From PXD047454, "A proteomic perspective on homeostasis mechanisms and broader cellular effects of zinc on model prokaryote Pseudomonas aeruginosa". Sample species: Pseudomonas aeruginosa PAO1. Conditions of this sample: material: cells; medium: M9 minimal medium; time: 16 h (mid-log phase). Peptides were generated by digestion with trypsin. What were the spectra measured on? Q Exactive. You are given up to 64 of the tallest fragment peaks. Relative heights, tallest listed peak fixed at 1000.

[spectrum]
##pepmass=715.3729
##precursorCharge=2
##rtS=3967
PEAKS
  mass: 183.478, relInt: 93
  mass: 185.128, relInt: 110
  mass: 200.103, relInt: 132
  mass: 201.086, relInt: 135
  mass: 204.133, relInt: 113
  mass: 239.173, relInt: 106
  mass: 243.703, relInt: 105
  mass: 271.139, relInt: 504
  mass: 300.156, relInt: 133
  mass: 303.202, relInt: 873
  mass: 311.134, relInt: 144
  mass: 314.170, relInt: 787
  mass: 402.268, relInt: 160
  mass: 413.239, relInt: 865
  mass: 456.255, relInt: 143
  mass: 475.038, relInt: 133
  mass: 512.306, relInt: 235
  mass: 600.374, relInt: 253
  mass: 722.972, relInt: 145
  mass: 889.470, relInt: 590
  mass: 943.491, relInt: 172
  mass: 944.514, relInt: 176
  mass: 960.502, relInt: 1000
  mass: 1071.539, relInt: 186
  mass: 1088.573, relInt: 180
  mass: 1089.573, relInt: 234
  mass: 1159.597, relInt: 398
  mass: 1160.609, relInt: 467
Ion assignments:
m/z 271.139: b(3)+
m/z 512.306: y(4)-NH3+
m/z 600.374: y(5)+
m/z 889.470: y(8)+
m/z 943.491: y(9)-NH3+
m/z 960.502: y(9)+
m/z 1071.539: y(10)-NH3+
m/z 1088.573: y(10)+
m/z 1089.573: y(10)+ 13C
m/z 1159.597: y(11)+
m/z 1160.609: y(11)+ 13C
Proposed peptide: AAQAQASSDAQLLR
ID confidence: very likely, 90%
Modifications: none; Molecular formula: C58H100N20O22; Calculated mass: 1428.7321 Da; Precursor error: -0.6 ppm; Explained intensity: 49%; Organism: Pseudomonas aeruginosa; Order taken from the database: A1-Q3, S7-D9, A10-R14